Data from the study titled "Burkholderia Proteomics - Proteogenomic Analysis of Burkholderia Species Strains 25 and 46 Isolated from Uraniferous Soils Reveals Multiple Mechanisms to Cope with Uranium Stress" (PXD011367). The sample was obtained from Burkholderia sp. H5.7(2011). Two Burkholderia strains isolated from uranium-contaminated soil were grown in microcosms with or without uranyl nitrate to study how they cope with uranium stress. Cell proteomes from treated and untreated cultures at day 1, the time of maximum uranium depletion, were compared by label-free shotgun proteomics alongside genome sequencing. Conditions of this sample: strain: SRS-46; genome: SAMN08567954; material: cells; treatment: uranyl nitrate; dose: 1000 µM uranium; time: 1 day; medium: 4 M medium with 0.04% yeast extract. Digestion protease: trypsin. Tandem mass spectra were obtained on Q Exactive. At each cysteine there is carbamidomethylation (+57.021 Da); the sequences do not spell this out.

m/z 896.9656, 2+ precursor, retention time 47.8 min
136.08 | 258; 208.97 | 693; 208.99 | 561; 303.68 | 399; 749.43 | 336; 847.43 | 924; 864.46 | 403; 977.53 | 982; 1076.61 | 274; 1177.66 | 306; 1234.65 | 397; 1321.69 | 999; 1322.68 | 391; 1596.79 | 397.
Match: VPSGMSGTVIDVQVFTR [secure, 99%]
Modifications: none
Formula: C78H129N21O25S
Observed mass: 1791.917 Da
Order taken from the database: S3-M5, V12-R17
Labelled peaks: y6 at 749.43, y16++ at 847.43, y7 at 864.46, y8 at 977.53, y9 at 1076.61, y10 at 1177.66, y11 at 1234.65, y12 at 1321.69, y15 at 1596.79